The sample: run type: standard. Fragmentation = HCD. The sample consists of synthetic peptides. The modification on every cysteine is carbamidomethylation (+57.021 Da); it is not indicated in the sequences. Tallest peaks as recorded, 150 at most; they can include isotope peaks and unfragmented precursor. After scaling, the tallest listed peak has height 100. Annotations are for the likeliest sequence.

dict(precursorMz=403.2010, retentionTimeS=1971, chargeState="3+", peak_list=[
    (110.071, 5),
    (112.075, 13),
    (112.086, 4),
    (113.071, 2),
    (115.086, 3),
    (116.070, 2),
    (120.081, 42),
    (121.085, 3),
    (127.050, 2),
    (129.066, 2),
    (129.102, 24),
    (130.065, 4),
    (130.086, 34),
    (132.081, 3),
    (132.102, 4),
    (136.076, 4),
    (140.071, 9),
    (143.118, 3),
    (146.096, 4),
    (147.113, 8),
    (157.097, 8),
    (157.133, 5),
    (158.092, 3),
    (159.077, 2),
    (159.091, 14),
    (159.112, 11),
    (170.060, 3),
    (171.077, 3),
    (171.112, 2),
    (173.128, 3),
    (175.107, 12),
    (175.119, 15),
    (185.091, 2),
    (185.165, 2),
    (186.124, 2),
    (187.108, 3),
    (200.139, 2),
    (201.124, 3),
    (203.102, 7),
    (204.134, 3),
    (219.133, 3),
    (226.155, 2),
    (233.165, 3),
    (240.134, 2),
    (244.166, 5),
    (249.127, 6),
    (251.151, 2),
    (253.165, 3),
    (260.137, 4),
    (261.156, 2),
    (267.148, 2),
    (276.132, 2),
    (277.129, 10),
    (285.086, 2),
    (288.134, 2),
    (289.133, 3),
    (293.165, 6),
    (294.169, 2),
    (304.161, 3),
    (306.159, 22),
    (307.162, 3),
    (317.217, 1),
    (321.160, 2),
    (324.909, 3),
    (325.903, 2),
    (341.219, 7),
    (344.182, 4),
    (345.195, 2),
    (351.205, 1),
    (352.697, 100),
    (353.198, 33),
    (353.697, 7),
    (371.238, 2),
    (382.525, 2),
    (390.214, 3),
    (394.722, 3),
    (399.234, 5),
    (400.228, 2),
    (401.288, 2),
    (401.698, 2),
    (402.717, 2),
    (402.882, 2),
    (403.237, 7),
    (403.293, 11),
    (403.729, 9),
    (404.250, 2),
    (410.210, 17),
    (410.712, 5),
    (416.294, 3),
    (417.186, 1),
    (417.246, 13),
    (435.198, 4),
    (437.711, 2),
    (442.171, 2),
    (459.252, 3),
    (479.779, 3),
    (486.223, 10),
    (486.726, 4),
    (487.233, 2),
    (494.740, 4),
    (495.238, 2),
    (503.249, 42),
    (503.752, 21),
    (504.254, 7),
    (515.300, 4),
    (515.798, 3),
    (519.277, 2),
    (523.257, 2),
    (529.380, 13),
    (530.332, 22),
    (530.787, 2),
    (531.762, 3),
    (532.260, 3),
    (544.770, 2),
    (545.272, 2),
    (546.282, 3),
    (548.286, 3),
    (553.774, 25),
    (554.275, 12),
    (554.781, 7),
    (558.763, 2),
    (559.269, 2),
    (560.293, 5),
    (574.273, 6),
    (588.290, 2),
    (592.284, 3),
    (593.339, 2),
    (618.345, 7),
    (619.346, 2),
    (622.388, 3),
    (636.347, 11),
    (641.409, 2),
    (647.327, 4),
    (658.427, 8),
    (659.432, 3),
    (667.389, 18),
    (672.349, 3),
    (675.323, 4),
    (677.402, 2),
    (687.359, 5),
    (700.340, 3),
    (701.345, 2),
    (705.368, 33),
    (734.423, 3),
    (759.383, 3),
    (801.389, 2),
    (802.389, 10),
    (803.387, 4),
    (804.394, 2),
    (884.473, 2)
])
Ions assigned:
mz,ion
352.70,y5(2+)
503.25,y7(2+)
353.20,y5(2+) isotope
553.77,y8(2+)
306.16,y2
503.75,y7(2+) isotope
410.21,y6(2+)
175.12,y1
159.09,imm W
175.11,a2
554.28,y8(2+) isotope
802.39,y6-17
353.70,y5(2+) 2nd isotope
504.25,y7(2+) 2nd isotope
554.78,y8(2+) 2nd isotope
203.10,b2
574.27,y4-17
410.71,y6(2+) isotope
687.36,y5-17
399.23,internal-LRE
435.20,y3
344.18,y5-17(2+)
803.39,y6-17 isotope
112.09,imm R-17
494.74,y7-17(2+)
158.09,y1-17
289.13,y2-17
307.16,y2 isotope
545.27,y8-18(2+) isotope
544.77,y8-18(2+)
495.24,y7-17(2+) isotope
804.39,y6-17 2nd isotope
185.09,b2-18
Sequence: TTWDLREMR
Confidence: high, 99%
Also possible: none close
PTMs: none
Monoisotopic mass: 1206.5815 Da
Mass error: -0.3 ppm
Observed mass: 1206.581 Da